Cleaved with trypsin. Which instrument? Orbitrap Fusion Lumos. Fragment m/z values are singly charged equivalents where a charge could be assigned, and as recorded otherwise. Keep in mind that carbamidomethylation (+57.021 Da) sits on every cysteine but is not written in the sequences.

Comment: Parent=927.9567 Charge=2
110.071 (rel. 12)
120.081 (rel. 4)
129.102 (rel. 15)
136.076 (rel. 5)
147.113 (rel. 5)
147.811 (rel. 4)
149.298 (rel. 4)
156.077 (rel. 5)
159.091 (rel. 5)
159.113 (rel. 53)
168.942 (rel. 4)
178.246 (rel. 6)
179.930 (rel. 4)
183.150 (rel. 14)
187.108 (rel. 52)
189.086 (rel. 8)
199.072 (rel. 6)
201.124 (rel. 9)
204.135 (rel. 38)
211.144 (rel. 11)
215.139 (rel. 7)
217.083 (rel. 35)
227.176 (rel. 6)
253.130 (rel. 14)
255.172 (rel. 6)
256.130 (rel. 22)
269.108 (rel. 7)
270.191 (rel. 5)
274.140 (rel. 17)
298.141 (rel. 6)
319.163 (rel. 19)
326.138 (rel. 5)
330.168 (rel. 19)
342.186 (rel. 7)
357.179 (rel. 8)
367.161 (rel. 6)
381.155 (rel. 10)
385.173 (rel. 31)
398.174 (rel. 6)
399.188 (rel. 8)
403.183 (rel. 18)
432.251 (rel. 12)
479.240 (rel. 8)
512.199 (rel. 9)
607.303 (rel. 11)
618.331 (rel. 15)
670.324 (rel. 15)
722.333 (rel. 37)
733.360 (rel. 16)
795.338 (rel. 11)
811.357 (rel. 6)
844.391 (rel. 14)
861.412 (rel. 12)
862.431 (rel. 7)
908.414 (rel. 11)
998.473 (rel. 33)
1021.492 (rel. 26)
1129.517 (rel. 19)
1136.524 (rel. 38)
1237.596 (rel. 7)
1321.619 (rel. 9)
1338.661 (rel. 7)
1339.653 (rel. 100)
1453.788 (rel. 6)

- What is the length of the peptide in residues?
  Length: 16 residues.

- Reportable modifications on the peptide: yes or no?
  Yes, list deamidation on N14.

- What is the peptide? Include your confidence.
  SVSELPIMHQDWLN[+0.9840]GK (prob. 99%)

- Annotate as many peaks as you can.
  110.071  imm. H
129.102  y1-H2O
147.113  y1
159.091  imm. W
159.113  a2
183.150  internal-LP-CO
187.108  b2
189.086  internal-SE-CO
199.072  internal-SE-H2O
204.135  y2
211.144  internal-LP
217.083  internal-SE
256.130  b3-H2O
269.108  internal-MH
274.140  b3
319.163  y3
330.168  internal-SEL
342.186  internal-PIM
381.155  internal-HQD
385.173  b4-H2O
403.183  b4
432.251  y4
607.303  internal-PIMHQ
618.331  y5
670.324  y11++
722.333  internal-PIMHQD
733.360  y6
844.391  y7-NH3
861.412  y7
998.473  y8
1129.517  y9
1237.596  b11
1339.653  y11

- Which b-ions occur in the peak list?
  b2, b3, b4 and b11.

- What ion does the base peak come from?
  The identity of the m/z 1339.653 peak is y11: the last 11 residues (PIMHQDWLNGK), charge 1+.

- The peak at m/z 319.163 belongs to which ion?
  The peak at m/z 319.163 is assigned to y3, which represents the last 3 residues (NGK), charge 1+.

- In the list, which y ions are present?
  y1, y2, y3, y4, y5, y6, y7, y8, y9 and y11.